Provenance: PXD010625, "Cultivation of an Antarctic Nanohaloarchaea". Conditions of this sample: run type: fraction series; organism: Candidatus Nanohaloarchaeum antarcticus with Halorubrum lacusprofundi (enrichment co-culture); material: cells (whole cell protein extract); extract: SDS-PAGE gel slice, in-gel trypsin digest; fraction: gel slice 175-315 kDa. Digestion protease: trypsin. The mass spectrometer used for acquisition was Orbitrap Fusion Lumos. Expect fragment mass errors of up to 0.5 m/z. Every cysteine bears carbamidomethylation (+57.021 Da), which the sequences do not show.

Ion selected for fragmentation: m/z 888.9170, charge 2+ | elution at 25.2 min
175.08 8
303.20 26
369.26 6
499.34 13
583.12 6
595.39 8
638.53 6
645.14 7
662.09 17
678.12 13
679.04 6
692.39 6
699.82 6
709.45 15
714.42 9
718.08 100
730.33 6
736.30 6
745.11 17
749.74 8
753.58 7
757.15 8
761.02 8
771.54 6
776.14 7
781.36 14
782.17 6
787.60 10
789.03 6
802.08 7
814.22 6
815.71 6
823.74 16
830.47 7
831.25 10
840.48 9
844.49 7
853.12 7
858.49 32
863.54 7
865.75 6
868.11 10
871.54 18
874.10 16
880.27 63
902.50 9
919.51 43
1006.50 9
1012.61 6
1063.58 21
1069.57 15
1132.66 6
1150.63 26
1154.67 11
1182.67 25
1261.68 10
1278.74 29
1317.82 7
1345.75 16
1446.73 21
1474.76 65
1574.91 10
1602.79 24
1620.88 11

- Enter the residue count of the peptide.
  It has 16 residues.

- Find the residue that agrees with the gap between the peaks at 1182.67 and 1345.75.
  The interval measures 163.08 and matches tyrosine (Y), residue mass 163.06.

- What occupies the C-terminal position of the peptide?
  Residue: arginine (R).

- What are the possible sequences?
  [Acetyl]-ANDRQSGSPGGLYEQR
Est. probability: 0.99

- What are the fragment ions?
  {"718.08": "y13²⁺", "1474.76": "b14", "880.27": "precursor-H2O²⁺", "919.51": "y8", "858.49": "b8", "1278.74": "y12", "1150.63": "y11", "303.20": "y2", "1182.67": "b12", "1602.79": "b15", "1063.58": "y10", "1446.73": "a14", "1345.75": "b13", "1069.57": "b11", "499.34": "b4", "1154.67": "a12", "1261.68": "y12-NH3", "902.50": "y8-NH3", "714.42": "b6", "840.48": "b8-H2O", "1006.50": "y9", "595.39": "y4", "175.08": "y1", "802.08": "b15²⁺", "830.47": "a8", "1132.66": "y11-H2O", "771.54": "b7", "1012.61": "b10"}

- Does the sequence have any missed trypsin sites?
  Yes, 1; the enzyme did not cut after R4.

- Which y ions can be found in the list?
  y1, y2, y4, y8, y9, y10, y11, y12 and y13.